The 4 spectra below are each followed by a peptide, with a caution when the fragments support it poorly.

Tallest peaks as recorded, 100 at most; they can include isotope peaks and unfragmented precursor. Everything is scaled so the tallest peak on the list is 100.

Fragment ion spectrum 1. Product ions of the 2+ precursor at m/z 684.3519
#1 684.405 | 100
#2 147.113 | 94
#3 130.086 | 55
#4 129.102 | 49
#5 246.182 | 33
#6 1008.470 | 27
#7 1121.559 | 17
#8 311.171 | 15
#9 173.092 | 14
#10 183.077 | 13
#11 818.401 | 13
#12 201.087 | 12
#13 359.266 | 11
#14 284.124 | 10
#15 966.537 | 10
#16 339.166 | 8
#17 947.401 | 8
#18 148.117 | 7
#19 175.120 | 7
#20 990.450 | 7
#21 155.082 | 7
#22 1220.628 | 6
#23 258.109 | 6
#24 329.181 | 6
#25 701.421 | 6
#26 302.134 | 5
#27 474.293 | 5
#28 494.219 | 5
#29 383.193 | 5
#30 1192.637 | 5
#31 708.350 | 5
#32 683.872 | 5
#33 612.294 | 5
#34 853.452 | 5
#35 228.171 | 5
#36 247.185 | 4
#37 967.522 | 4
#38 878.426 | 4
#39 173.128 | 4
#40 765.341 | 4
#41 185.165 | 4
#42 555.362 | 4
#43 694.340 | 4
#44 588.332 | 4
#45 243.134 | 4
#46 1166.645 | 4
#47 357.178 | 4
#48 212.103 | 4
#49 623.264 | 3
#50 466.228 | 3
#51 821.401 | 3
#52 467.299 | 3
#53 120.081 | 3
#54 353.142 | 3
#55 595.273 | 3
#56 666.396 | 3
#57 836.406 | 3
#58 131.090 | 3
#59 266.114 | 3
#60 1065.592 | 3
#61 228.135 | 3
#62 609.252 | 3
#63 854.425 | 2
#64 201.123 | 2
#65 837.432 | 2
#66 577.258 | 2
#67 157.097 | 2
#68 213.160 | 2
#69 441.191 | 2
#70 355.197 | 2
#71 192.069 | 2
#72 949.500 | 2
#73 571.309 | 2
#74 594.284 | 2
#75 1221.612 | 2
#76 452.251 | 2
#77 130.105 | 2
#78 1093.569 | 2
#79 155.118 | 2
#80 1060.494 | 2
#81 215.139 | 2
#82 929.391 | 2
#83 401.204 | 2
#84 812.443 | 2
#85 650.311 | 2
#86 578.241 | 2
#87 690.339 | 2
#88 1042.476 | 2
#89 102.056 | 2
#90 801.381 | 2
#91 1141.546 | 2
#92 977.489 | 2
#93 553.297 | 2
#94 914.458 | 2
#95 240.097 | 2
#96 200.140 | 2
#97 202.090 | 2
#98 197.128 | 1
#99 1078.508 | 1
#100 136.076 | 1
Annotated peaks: y1 at 147.113, y2 at 246.182, y3 at 359.266, y4 at 474.293, y5 at 588.332, y6 at 701.421, y7 at 854.425, b2 at 201.087, b3 at 302.134, b4 at 401.204, y1-H2O at 129.102, y1-NH3 at 130.086, y2-H2O at 228.171, y5-NH3 at 571.309, y7-H2O at 836.406, y8-H2O at 949.500, b2-H2O at 183.077, b3-H2O at 284.124, b4-H2O at 383.193, a1 at 102.056, a2 at 173.092, internal TV-CO at 173.128, internal VL-CO at 185.165, internal LN-CO at 200.140, internal TV at 201.123, internal VL at 213.160, internal LN at 228.135, internal LE(al)LN at 494.219, y1-H2O iso1 at 130.105, y1-NH3 iso1 at 131.090, y1 iso1 at 148.117, b2 iso1 at 202.090, y2 iso1 at 247.185
Hits:
1. EATVLELNDLVK and an aluminium ion in place of three protons (+23.958 Da), position not fixed by the fragments	0.90
Measured neutral mass: 1366.689 Da

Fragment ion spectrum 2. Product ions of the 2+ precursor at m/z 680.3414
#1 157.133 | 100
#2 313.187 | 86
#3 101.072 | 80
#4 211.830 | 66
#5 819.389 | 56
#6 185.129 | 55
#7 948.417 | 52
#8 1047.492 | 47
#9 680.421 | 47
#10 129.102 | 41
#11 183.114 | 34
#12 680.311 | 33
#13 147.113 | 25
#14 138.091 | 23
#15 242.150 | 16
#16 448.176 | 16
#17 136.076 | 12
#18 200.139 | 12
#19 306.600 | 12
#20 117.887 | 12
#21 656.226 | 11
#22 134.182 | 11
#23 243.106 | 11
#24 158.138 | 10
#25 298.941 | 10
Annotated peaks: nothing assigned
Hits: no peptide assigned
Measured neutral mass: 1358.668 Da

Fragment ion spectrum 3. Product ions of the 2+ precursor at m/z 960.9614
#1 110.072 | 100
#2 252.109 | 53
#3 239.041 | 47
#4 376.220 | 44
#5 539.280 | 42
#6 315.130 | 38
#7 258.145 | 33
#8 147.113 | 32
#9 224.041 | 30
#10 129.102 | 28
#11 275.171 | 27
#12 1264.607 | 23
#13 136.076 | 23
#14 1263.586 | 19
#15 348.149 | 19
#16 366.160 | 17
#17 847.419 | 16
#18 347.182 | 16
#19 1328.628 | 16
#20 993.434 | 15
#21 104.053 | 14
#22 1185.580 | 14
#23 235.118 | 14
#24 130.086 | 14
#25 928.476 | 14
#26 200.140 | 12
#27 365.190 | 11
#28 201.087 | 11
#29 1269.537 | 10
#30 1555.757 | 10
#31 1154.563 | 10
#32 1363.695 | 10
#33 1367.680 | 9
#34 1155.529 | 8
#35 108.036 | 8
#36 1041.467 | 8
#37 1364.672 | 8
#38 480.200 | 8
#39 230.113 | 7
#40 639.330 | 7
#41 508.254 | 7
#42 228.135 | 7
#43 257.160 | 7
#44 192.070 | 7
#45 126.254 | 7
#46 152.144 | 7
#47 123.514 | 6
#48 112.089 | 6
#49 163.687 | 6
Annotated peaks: y1 at 147.113, y2 at 275.171, y3 at 376.220, y4 at 539.280, y7 at 928.476, y9 at 1185.580, y10 at 1328.628, y12 at 1555.757, b3 at 366.160, b4 at 480.200, b8 at 993.434, b10 at 1269.537, y1-H2O at 129.102, y1-NH3 at 130.086, y2-H2O at 257.160, y2-NH3 at 258.145, b3-H2O at 348.149, internal NL-CO at 200.140, internal NL at 228.135, internal TQ at 230.113, internal PH at 235.118, internal HN at 252.109, internal HNL at 365.190, internal HNLE(me) at 508.254, imm(M) at 104.053, imm(H) at 110.072, imm(Y) at 136.076
Hits:
1. MPHNLE(me)EQFEIYTQK	0.85
2. other	0.15
Formula: C86H129N21O27S
Backbone bonds with an ion: 10 of 14
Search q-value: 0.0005
Measured neutral mass: 1919.908 Da

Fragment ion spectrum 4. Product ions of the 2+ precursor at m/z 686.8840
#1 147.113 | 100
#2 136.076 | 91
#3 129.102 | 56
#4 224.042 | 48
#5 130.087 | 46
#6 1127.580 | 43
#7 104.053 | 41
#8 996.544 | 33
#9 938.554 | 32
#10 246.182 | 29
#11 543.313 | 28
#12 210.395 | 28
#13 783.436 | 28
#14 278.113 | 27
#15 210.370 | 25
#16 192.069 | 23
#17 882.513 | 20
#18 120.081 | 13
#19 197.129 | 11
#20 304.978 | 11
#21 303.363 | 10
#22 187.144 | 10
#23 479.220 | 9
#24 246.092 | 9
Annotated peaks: nothing assigned
Hits: unknown
Measured neutral mass: 1371.753 Da

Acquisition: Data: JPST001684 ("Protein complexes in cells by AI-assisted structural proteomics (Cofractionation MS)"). The origin of the sample is Bacillus subtilis subsp. subtilis str. 168. B. subtilis 168 cells crosslinked in cell with DSSO or untreated, lysed, native size-exclusion co-fractionation, trypsin digestion, C18 cleanup; label-free LC-MS/MS on Q Exactive HF with Ultimate 3000, 90 min gradient; MaxQuant peak lists. The protease here was trypsin.